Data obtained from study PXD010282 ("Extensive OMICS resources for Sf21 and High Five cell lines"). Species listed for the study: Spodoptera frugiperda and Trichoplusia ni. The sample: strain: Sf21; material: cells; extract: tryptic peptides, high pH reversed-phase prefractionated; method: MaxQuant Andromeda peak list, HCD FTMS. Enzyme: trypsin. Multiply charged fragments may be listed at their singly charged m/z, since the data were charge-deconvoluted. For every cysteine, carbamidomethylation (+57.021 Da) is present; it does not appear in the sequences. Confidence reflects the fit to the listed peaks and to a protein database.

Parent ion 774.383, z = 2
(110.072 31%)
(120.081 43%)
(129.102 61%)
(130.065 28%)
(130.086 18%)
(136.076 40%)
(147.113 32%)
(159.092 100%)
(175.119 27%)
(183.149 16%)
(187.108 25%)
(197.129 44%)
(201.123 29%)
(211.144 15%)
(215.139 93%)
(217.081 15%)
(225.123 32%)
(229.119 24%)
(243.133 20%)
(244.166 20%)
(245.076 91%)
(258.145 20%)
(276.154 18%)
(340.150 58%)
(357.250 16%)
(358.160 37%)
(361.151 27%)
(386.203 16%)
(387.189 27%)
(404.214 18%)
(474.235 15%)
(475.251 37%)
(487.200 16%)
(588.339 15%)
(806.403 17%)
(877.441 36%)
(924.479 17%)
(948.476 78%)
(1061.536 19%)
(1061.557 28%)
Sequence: EIDEIAAW(diox)LAQEK (strong, 90%)
Mods: dioxidation on W8
Monoisotopic mass: 1546.7515 Da
Explained intensity: 74%
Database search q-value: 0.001
Explained peaks:
* 129.10 = y1-H2O
* 130.09 = y1-NH3
* 147.11 = y1
* 159.09 = imm(W)
* 201.12 = internal ID-CO
* 215.14 = a2
* 217.08 = internal DE-CO
* 225.12 = b2-H2O
* 229.12 = internal ID
* 243.13 = b2
* 245.08 = internal DE
* 258.15 = y2-H2O
* 276.15 = y2
* 340.15 = b3-H2O
* 358.16 = b3
* 361.15 = internal AAW(diox)
* 386.20 = y3-H2O
* 387.19 = y3-NH3
* 404.21 = y3
* 474.24 = internal IAAW(diox)
* 475.25 = y4
* 487.20 = b4
* 588.34 = y5
* 806.40 = y6
* 877.44 = y7
* 948.48 = y8
* 1061.56 = y9